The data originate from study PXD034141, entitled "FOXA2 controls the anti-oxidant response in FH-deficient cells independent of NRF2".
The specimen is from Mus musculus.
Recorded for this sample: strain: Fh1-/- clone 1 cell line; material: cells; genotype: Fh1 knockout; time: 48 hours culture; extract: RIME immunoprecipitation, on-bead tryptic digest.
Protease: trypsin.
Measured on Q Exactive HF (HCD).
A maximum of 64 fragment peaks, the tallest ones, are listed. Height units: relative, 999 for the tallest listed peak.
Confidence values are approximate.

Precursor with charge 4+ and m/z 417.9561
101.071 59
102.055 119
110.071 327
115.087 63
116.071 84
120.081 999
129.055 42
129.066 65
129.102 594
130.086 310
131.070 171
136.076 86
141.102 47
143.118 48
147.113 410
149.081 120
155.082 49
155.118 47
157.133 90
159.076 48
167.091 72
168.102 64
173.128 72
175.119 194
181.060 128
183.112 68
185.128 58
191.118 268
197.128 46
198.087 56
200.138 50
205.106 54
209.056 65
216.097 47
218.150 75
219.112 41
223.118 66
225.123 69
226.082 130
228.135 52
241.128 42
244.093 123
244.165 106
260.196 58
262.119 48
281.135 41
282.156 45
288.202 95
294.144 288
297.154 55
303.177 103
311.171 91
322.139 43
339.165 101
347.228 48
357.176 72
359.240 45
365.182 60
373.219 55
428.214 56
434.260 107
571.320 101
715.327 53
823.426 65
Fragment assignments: a1 = 102.055; immonium H = 110.071; immonium F = 120.081; y1-18 = 129.102; y1-17 = 130.086; y1 = 147.113; IA-28 internal = 157.133; TG internal = 159.076; IA internal = 185.128; AF-28 internal = 191.118; NI-28 internal = 200.138; a2 = 216.097; AF internal = 219.112; b2-18 = 226.082; NI internal = 228.135; b2 = 244.093; y2 = 260.196; FN internal = 262.119; b3-18 = 339.165; y3 = 347.228; b3 = 357.176; b4 = 428.214; y4 = 434.260; y5 = 571.320
Putative IDs:
1) ENIAFNTGGGHHSSLK, probability 99%
Chemical formula: C71H109N23O24 | Monoisotopic mass: 1667.8016 Da | Mass error: -3.8 ppm | Explained intensity: 58% | Bonds covered: 8 of 15 | Protein match: Nucleolar protein 8 (Nol8, Q3UHX0) | Species: Mus musculus | Neutral mass: 1667.795 Da | Stretches of unproven order: E1-N2, F5-H11